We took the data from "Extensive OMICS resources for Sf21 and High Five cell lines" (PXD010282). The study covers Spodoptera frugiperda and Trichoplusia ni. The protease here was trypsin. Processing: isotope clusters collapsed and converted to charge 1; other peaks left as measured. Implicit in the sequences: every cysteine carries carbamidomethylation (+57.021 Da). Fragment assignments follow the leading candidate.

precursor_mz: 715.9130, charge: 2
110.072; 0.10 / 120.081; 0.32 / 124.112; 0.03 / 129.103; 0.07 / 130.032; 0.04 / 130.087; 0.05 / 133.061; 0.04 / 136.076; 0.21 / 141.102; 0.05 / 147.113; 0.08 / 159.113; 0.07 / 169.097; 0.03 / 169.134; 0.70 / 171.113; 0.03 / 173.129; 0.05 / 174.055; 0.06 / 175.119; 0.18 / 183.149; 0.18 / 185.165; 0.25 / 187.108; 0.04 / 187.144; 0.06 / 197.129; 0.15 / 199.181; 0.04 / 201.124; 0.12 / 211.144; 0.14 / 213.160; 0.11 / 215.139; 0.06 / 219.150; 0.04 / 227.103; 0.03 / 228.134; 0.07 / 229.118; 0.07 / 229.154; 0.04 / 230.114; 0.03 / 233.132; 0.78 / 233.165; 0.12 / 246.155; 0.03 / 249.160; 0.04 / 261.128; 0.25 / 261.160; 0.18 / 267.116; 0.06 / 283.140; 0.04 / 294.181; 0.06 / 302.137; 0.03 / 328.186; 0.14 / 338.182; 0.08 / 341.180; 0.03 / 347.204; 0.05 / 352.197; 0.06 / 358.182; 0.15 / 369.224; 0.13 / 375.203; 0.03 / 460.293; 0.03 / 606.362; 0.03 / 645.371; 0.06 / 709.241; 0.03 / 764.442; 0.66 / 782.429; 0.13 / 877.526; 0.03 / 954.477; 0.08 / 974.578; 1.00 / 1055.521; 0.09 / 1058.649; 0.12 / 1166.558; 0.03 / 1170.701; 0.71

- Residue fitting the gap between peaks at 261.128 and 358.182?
  The difference is 97.054, which corresponds to proline (P), residue mass 97.053.

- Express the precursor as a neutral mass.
  Evaluating 2 × (m/z − 1.00728) gives 1429.811 Da.

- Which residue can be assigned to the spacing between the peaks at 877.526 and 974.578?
  Observed difference: 97.052. Matching residue: proline (P). Residue mass: 97.053.

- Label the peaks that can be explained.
  * 141.102 = PA-CO internal
* 169.097 = PA internal
* 175.119 = y_1
* 183.149 = LP-CO internal
* 197.129 = b_2-CH4SO
* 211.144 = LP internal
* 228.134 = NL internal
* 233.132 = a_2
* 261.128 = b_2
* 283.140 = PAN internal
* 294.181 = b_3-CH4SO
* 352.197 = y_3-NH3
* 358.182 = b_3
* 369.224 = y_3
* 606.362 = PLPANL internal
* 764.442 = b_7
* 877.526 = y_8
* 974.578 = y_9
* 1170.701 = y_11

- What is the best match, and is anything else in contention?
  1. M(ox)LPVPLPANLPPR (99%)

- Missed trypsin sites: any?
  None present.

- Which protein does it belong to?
  SFRICE_006398 (SFRICE_006398, A0A2H1W2I5, Spodoptera frugiperda), residues 608 to 620; it is shared, with other genes numbering 2.